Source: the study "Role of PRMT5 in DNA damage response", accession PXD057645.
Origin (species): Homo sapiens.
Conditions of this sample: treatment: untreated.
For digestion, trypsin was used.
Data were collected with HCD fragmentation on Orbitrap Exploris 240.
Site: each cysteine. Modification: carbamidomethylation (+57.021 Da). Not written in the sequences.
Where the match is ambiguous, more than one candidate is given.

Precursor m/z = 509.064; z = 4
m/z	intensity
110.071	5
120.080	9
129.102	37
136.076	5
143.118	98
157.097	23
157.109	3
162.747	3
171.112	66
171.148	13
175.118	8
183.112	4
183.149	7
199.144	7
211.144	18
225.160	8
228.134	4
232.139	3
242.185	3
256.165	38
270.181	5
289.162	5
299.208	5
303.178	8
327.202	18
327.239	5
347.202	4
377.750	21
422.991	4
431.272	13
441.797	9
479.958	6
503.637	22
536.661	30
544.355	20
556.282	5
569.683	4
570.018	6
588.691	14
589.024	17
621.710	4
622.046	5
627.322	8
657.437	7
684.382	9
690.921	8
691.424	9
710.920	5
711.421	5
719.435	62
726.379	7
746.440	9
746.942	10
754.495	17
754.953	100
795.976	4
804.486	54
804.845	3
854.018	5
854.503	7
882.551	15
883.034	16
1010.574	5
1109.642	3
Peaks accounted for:
m/z 175.118: y1
m/z 232.139: y2
m/z 303.178: y3
m/z 431.272: y4
m/z 544.355: y5
m/z 657.437: y6
m/z 754.495: y7
m/z 377.750: y7^2
m/z 441.797: y8^2
m/z 690.921: y13^2
m/z 719.435: y14^2
m/z 479.958: y14^3
m/z 754.953: y15^2
m/z 503.637: y15^3
m/z 804.486: y16^2
m/z 536.661: y16^3
m/z 854.018: y17^2
m/z 569.683: y17^3
m/z 588.691: y18^3
m/z 621.710: y19^3
m/z 171.112: b2
m/z 270.181: b3
m/z 327.202: b4
m/z 157.109: y1-H2O
m/z 710.920: y14-NH3^2
m/z 746.440: y15-NH3^2
m/z 795.976: y16-NH3^2
m/z 143.118: a2
m/z 242.185: a3
m/z 299.208: a4
m/z 129.102: internal VG-CO
m/z 157.097: internal VG
m/z 171.148: internal VV-CO
m/z 183.149: internal PI-CO
m/z 199.144: internal VV
m/z 211.144: internal PI
m/z 228.134: internal VAG
m/z 256.165: internal VVG
m/z 570.018: y17^3 isotope
m/z 589.024: y18^3 isotope
m/z 622.046: y19^3 isotope
m/z 691.424: y13^2 isotope
m/z 711.421: y14-NH3^2 isotope
m/z 746.942: y15-NH3^2 isotope
Candidate peptides:
1. AVVGVVAGGGRIDKPILKAGR	0.99
Modifications: none
Formula: C90H161N29O24
Explained intensity: 87%
Cleavages seen: 15 of 20
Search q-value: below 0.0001
Source protein: Large ribosomal subunit protein uL2 (RPL8, P62917)
Position in protein: 164-184
Precursor neutral mass: 2032.227 Da
Stretches of unproven order: A1-V2, G9-D13